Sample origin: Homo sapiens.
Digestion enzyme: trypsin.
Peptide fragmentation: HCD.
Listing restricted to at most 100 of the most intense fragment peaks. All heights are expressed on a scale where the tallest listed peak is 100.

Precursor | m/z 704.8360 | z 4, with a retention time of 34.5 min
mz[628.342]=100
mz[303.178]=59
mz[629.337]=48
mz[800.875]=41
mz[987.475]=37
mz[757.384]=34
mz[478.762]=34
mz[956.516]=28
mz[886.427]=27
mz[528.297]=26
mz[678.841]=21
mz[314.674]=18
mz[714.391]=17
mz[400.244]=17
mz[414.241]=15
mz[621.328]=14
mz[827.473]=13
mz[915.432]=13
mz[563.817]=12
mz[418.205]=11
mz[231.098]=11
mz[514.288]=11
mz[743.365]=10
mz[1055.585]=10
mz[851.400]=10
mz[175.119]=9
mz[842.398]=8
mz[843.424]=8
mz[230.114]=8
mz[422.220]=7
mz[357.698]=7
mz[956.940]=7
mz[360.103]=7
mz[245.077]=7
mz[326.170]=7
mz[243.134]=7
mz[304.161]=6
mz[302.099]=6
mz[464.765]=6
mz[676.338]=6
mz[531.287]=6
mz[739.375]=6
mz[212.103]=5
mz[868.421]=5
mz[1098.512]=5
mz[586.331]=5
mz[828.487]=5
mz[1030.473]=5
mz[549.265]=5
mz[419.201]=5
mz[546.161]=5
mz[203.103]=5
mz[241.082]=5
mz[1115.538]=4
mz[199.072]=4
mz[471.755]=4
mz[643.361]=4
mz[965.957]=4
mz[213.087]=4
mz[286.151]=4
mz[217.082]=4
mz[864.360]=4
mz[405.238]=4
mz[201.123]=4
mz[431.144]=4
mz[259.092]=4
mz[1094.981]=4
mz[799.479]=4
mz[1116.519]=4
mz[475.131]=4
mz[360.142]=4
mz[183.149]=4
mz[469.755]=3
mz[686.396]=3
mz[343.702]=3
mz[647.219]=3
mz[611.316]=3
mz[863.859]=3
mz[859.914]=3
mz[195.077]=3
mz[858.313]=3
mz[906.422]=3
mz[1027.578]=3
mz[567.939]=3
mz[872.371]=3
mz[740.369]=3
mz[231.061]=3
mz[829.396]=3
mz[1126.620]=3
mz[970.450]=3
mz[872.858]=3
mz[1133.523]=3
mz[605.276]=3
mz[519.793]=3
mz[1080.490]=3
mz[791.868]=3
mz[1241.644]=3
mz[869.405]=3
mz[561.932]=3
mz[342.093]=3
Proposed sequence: RKETAGALEVADDEDTQTEEPLDQR
Assignment confidence: secure, 99%
Modifications: none
Formula: C114H186N34O49
Calculated mass: 2815.3108 Da
Mass error: +1.5 ppm
Bond coverage: 19 of 24
From protein: Doublecortin domain-containing protein 2B (DCDC2B, A2VCK2)
Location: 295-319
Organism: Homo sapiens
Observed mass: 2815.315 Da
Marked peaks:
- 175.119: y1
- 199.072: internal DT-18
- 203.103: internal ET-28
- 212.103: internal TQ-18
- 213.087: internal ET-18
- 217.082: internal DT
- 230.114: internal TQ
- 231.061: internal DD
- 231.098: internal ET
- 241.082: internal EE-18
- 243.134: internal LE
- 245.077: internal DE
- 259.092: internal EE
- 286.151: y2-17
- 302.099: internal ADD
- 303.178: y2
- 314.674: y5^2+
- 326.170: internal PLD
- 342.093: internal DDE-18
- 357.698: b7^2+
- 360.103: internal DDE
- 360.142: internal TEE
- 405.238: b8-18^2+
- 418.205: y3
- 431.144: internal ADDE
- 469.755: b9-18^2+
- 475.131: internal DDED
- 478.762: b9^2+
- 528.297: b10^2+
- 531.287: y4
- 549.265: y9-18^2+
- 563.817: b11^2+
- 567.939: b16^3+
- 586.331: b5
- 611.316: y5-17
- 621.328: b12^2+
- 628.342: y5
- 678.841: b13^2+
- 686.396: a7
- 714.391: b7
- 739.375: y6-18
- 743.365: b14^2+
- 757.384: y6
- 791.868: b15-18^2+
- 799.479: a8
- 800.875: b15^2+
- 827.473: b8
- 842.398: b16-18^2+
- 851.400: b16^2+
- 868.421: y7-18
- 869.405: y7-17
- 872.371: y15-18^2+
- 872.858: y15-17^2+
- 886.427: y7
- 906.422: b17-18^2+
- 915.432: b17^2+
- 956.516: b9
- 956.940: b18-18^2+
- 965.957: b18^2+
- 970.450: y8-17
- 987.475: y8
- 1030.473: b19^2+
- 1055.585: b10
- 1098.512: y9-17
- 1115.538: y9
- 1126.620: b11
- 1241.644: b12